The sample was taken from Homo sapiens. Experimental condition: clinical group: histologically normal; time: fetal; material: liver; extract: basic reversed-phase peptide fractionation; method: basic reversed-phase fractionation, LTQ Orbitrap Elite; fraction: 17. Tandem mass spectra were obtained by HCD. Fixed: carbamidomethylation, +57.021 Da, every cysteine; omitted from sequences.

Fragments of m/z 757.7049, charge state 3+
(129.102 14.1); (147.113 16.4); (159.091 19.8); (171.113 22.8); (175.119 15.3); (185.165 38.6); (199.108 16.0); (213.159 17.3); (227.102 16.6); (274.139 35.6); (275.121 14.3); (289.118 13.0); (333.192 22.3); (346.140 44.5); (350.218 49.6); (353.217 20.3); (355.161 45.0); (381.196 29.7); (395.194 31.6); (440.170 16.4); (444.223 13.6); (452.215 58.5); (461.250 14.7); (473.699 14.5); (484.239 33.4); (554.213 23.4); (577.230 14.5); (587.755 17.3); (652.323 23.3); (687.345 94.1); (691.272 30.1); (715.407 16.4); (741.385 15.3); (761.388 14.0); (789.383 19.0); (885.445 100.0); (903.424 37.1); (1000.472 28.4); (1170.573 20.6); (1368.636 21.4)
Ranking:
  VLHACAHNPTGIDPTPEQWK (prob. 99%)
Modifications: only the fixed ones | Calculated mass: 2270.0902 Da | Error: +1.2 ppm | Intensity explained: 73% | Cleavages seen: 12 of 19 | From protein: Aspartate aminotransferase, cytoplasmic (GOT1, P17174) | Position in protein: 188-207 | Protein's organism: Homo sapiens | Observed mass: 2270.093 Da | Residues whose order the peaks leave open: V1-L2, A4-A6, G11-D13, P14-T15, P16-E17
Peaks accounted for: 147.113 y_1+ +K | 333.192 y_2+ +W | 461.250 y_3+ +Q | 687.345 y_5+ +PE | 885.445 y_7+ +PT | 1170.573 y_10+ +GID | 213.159 b_2+ +VL | 350.218 b_3+ +H | 652.323 b_6+ +ACA | 789.383 b_7+ +H | 395.194 b_7++ | 903.424 b_8+ +N | 452.215 b_8++ | 1000.472 b_9+ +P | 129.102 y_1-H2O+ | 444.223 y_3-NH3+ | 1368.636 b_13-H2O+ | 185.165 a_2+ | 761.388 a_7+ | 171.113 GI internal | 199.108 PT internal | 227.102 PE internal | 355.161 PEQ internal | 440.170 HACA internal | 484.239 PTGID internal | 159.091 immonium W